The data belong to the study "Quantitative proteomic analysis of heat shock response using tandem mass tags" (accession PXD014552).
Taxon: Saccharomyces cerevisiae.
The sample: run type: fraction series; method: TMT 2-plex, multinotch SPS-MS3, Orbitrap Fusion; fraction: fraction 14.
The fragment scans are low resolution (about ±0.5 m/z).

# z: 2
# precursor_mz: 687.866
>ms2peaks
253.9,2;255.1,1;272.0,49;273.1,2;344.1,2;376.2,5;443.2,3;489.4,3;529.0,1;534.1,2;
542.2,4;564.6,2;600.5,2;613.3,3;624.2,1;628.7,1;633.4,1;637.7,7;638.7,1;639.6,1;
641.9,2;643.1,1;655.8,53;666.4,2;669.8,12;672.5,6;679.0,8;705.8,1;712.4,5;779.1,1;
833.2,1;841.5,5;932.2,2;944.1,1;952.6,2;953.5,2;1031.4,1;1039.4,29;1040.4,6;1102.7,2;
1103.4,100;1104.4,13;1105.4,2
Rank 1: [+229.1629]-NVVAVEM[+15.9949]DPR
Certainty: 99%
Other contenders: none close
Chemical formula: C55[13C]4H100N15[15N]O19S
Calculated mass: 1373.7176 Da
Explained intensity: 55%
Protein's organism: Saccharomyces cerevisiae
Order taken from the database: N1-V2, M7-D8, P9-R10
Fragment ions:
ion	m/z
y2+	272.0
y4+	534.1
y8+	932.2
b2+	443.2
b3+	542.2
b4+	613.3
b5+	712.4
b6+	841.5
b8+	1103.4
precursor-H2O++	679.0
b8+ isotope	1104.4